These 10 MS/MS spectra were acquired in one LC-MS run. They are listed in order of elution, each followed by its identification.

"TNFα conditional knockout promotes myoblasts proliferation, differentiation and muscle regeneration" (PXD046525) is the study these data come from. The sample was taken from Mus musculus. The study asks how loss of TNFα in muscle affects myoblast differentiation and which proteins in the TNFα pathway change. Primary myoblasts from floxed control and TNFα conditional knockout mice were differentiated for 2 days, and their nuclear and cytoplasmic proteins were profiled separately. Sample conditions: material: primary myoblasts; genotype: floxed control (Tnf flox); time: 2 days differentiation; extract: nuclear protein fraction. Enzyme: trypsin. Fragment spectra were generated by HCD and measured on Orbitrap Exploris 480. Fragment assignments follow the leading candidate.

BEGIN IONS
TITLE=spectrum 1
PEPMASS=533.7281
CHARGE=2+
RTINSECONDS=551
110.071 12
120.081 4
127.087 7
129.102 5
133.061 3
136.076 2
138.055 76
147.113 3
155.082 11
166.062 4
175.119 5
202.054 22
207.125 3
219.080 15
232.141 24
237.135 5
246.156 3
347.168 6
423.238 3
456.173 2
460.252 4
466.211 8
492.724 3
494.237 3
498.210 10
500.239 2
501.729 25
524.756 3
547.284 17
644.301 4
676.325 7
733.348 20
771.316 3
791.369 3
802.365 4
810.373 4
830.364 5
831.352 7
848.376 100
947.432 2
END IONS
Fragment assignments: 175.119 y1 +R; 347.168 y3 +GD; 547.284 y5 +VT; 676.325 y6 +E; 733.348 y7 +G; 456.173 b5-CH4SO; 501.729 p-CH4SO 2+
Top hit: M[Oxidation]EGGEVTGDR
Posterior probability: 90%
Bond coverage: 5 of 9
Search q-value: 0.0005
Taxon: Mus musculus

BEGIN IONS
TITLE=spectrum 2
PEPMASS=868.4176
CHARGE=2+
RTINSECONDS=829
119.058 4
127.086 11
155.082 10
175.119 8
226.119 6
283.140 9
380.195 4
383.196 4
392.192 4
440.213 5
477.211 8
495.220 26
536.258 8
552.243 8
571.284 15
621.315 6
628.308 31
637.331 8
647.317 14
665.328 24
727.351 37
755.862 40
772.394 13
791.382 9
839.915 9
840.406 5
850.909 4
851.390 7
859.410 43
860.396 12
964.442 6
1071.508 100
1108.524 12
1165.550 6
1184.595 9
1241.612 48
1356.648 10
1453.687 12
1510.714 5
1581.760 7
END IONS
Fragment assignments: 175.119 y1 +R; 791.382 y7; 1108.524 y10 +LGM[Oxidation]; 1165.550 y11 +G; 571.284 b5; 628.308 b6 +G; 859.410 p-H2O 2+
Top hit: QNKAEGLGM[Oxidation]VTEEGTR
Posterior probability: 90%
Bond coverage: 4 of 15
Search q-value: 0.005
Taxon: Mus musculus

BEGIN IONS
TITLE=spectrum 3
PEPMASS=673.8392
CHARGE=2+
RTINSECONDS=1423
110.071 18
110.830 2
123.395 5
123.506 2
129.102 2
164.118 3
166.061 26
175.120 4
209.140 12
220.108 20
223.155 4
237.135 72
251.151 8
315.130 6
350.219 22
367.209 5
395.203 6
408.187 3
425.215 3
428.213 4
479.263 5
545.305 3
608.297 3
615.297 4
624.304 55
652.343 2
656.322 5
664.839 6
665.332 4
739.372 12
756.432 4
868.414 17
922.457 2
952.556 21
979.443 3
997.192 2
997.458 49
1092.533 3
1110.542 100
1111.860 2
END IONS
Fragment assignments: 175.120 y1 +R; 425.215 y3 +SY; 652.343 y5 +NL; 739.372 y6 +S; 868.414 y7 +E; 997.458 y8 +E; 1110.542 y9 +L; 624.304 y10 2+ +H; 237.135 b2 +VH; 350.219 b3 +L; 479.263 b4 +E; 608.297 b5 +E; 922.457 b8 +SNL; 408.187 y3-NH3; 979.443 y8-H2O; 1092.533 y9-H2O; 615.297 y10-H2O 2+; 209.140 a2; 664.839 p-H2O 2+; 665.332 p-NH3 2+; 223.155 int HL-CO; 251.151 int HL; 110.071 Imm-H
Top hit: VHLEESNLSYR
Posterior probability: 99%
Bond coverage: 8 of 10
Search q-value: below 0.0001
Taxon: Mus musculus

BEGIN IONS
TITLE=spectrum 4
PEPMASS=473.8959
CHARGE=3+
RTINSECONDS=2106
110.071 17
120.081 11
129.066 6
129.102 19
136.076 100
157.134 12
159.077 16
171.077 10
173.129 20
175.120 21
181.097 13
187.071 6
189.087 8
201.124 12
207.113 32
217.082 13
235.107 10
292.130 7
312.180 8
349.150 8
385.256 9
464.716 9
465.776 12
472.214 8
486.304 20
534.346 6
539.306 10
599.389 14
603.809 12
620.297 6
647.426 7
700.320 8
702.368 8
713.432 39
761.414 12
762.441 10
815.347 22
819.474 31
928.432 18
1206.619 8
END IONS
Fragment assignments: 175.120 y1 +R; 312.180 y2 +H; 472.214 y3 +C[Carbamidomethyl]; 700.320 y5 +DI; 815.347 y6 +D; 928.432 y7 +I; 464.716 y7 2+; 292.130 b2 +YQ; 620.297 y10-NH3 2+; 110.071 Imm-H; 136.076 Imm-Y
Top hit: YQTVIDDIC[Carbamidomethyl]HR
Posterior probability: 99%
Bond coverage: 7 of 10
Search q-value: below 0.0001
Taxon: Mus musculus

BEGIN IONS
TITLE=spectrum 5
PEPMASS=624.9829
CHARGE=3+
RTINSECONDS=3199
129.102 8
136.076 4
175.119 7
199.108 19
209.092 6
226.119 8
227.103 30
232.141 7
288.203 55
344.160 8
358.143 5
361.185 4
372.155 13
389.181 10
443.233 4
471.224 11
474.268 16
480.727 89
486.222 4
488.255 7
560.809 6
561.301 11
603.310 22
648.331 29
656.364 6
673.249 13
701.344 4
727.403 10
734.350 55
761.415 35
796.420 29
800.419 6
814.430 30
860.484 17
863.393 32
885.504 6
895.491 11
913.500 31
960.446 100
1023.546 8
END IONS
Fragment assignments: 175.119 y1 +R; 288.203 y2 +L; 474.268 y4 +AD; 603.310 y5 +E; 734.350 y6 +M; 863.393 y7 +E; 960.446 y8 +P; 480.727 y8 2+; 656.364 b6; 727.403 b7 +A; 814.430 b8 +S; 913.500 b9 +V; 796.420 b8-H2O; 895.491 b9-H2O; 561.301 b11-H2O 2+; 885.504 a9; 199.108 int PE-CO; 209.092 int PE-H2O; 227.103 int PE; 358.143 int PEM; 673.249 int PEMEAD
Top hit: LKGEIDASVPEMEADLR
Posterior probability: 99%
Bond coverage: 10 of 16
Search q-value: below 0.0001
Taxon: Mus musculus

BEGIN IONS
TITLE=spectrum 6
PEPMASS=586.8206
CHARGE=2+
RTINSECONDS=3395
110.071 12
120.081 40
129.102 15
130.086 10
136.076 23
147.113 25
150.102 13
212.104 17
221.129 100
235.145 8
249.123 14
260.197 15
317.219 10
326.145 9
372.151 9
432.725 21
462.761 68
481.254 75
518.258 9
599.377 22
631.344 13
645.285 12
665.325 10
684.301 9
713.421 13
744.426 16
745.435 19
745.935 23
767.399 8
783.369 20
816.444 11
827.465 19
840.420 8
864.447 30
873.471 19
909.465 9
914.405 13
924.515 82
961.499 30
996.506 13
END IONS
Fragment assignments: 147.113 y1 +K; 260.197 y2 +L; 599.377 y5 +PLE; 713.421 y6 +N; 827.465 y7 +N; 924.515 y8 +P; 462.761 y8 2+; 249.123 b2 +TF; 129.102 y1-H2O; 130.086 y1-NH3; 221.129 a2; 212.104 int PN; 326.145 int PNN; 665.325 int PNNPLE; 120.081 Imm-F
Top hit: TFPNNPLELK
Posterior probability: 99%
Bond coverage: 6 of 9
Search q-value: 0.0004
Taxon: Mus musculus

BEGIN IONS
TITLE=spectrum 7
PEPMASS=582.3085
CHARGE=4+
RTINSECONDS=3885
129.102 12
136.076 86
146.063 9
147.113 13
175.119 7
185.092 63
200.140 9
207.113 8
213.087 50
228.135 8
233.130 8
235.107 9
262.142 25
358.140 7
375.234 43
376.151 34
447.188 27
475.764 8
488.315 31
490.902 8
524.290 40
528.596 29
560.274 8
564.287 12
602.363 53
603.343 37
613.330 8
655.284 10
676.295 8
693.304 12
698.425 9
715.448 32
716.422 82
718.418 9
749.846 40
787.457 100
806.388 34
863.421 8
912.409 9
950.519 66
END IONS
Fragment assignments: 175.119 y1 +R; 375.234 y3 +IS; 488.315 y4 +I; 602.363 y5 +N; 715.448 y6 +L; 655.284 b5; 693.304 b12 2+; 749.846 b13 2+ +L; 806.388 b14 2+ +I; 698.425 y6-NH3; 146.063 a1
Top hit: [Acetyl]-MESHKPSTSKDDLILNIISR
Posterior probability: 90%
Bond coverage: 8 of 19
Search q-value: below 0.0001
Taxon: Mus musculus

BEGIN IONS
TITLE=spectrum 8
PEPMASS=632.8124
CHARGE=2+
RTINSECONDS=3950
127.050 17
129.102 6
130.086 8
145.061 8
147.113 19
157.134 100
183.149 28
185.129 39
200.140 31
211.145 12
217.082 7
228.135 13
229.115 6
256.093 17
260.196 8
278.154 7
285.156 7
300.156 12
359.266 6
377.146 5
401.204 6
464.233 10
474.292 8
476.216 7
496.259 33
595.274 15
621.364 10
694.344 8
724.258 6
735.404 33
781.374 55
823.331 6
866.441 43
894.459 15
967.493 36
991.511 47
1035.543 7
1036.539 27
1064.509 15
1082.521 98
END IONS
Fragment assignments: 147.113 y1 +K; 278.154 y2 +M; 464.233 y3 +W; 595.274 y4 +M; 694.344 y5 +V; 781.374 y6 +S; 894.459 y7 +I; 991.511 y8 +P; 496.259 y8 2+; 145.061 b2 +GS; 129.102 y1-H2O; 130.086 y1-NH3; 127.050 b2-H2O; 256.093 b3-H2O
Top hit: GSEPISVMWMK
Posterior probability: 90%
Bond coverage: 9 of 10
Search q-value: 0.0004
Taxon: Mus musculus

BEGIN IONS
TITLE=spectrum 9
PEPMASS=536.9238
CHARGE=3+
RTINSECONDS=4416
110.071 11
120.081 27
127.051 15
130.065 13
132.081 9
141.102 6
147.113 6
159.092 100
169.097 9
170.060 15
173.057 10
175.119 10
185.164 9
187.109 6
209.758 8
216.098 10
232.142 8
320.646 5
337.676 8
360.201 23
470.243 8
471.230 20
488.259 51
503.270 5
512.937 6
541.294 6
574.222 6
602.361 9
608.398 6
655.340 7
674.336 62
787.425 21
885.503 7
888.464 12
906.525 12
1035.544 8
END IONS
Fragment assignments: 175.119 y1 +R; 232.142 y2 +G; 360.201 y3 +Q; 488.259 y4 +Q; 674.336 y5 +W; 337.676 y5 2+; 787.425 y6 +L; 888.464 y7 +T; 1035.544 y8 +F; 173.057 b2 +GD; 574.222 b5 +WSQ; 471.230 y4-NH3; 216.098 int SQ; 120.081 Imm-F; 159.092 Imm-W
Top hit: GDWSQFTLWQQGR
Posterior probability: 99%
Bond coverage: 9 of 12
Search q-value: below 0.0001
Taxon: Mus musculus

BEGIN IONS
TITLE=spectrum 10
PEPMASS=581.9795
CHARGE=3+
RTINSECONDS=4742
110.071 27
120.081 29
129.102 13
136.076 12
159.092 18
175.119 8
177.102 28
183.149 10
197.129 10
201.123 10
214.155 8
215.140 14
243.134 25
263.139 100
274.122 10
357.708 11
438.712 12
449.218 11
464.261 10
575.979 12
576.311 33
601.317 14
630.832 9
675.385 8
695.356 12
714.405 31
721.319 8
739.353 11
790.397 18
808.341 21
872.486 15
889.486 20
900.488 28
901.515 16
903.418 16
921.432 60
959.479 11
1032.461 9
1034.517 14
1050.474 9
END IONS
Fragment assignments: 175.119 y1 +R; 739.353 y5; 438.712 y6 2+ +H; 630.832 y10 2+; 695.356 y11 2+ +E; 214.155 a2; 575.979 p-H2O 3+; 576.311 p-NH3 3+; 110.071 Imm-H; 136.076 Imm-Y
Top hit: QLLESLLAHYC[Carbamidomethyl]QLR
Posterior probability: 90%
Bond coverage: 5 of 13
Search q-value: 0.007